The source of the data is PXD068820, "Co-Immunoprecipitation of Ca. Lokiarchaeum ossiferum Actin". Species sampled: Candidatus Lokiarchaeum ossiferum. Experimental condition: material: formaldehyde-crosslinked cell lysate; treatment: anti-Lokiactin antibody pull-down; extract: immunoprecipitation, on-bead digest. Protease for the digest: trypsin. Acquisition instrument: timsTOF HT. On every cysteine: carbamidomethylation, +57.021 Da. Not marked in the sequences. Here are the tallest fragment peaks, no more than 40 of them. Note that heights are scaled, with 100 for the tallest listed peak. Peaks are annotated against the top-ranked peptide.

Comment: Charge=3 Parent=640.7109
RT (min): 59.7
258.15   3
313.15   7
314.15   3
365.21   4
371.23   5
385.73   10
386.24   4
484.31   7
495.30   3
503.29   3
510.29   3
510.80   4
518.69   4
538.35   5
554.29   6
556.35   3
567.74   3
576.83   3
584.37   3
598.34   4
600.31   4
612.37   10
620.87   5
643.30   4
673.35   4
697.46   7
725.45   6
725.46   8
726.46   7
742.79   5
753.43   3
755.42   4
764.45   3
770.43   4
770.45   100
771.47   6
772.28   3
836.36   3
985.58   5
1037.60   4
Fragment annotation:
- 503.29: y4
- 770.45: y7 +PAV
- 385.73: y7++
- 598.34: y11++
- 258.15: b3 +VSA
- 371.23: b4 +L
- 484.31: b5 +L
- 612.37: b7 +AG
- 725.46: b8 +I
- 1037.60: b11 +PNT
- 753.43: y7-NH3
- 697.46: a8
Possible identities:
  VSALLAGIPNTIPAVTINR	very likely, 90%
Molecular formula: C86H150N24O25 | Theoretical neutral mass: 1919.1204 Da | Precursor mass error: -5.0 ppm | Explained intensity: 58% | Cleavages seen: 8 of 18 | Protein: 3-ketoacyl-CoA thiolase (NEF87_001581, A0ABY6HP46) | Organism: Candidatus Lokiarchaeum | Precursor neutral mass: 1919.111 Da | Order taken from the database: V1-A3, A6-G7, P9-T11, P13-V15, T16-R19